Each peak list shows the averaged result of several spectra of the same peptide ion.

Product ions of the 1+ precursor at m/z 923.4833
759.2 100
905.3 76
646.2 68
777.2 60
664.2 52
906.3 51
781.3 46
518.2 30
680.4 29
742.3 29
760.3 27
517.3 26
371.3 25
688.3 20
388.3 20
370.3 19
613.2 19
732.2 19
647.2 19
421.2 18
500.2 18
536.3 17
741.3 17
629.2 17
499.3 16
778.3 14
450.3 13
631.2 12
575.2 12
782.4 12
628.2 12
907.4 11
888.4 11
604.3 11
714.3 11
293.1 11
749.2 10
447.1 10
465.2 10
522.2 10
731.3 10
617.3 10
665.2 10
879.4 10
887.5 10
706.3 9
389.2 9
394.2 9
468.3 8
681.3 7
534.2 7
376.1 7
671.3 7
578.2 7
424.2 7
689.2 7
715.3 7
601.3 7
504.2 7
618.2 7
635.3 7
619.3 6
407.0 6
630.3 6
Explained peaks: y_3 = 388.3 | y_4 = 517.3 | y_5 = 680.4 | y_6 = 781.3 | b_5 = 536.3 | b_6 = 664.2 | b_7 = 777.2 | y_3-H2O = 370.3 | y_4-H2O = 499.3 | b_5-H2O = 518.2 | b_6-H2O = 646.2 | b_7-H2O = 759.2 | precursor-H2O = 905.3 | b_6-H2O isotope = 647.2 | b_6 isotope = 665.2 | y_5 isotope = 681.3 | b_7-H2O isotope = 760.3 | b_7 isotope = 778.3 | y_6 isotope = 782.4
Proposed sequence: AATYEQIK
Conf.: 99%
Modified residues: none
Molecular formula: C41H66N10O14
Bond coverage: 6 of 7
Source protein: Glyceraldehyde-3-phosphate dehydrogenase A (gapA, P0A9B2)
Organism: Escherichia coli

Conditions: Sample from Escherichia coli. Fragmentation type: CID. Fragments were measured at unit resolution, so match them within 0.5 m/z.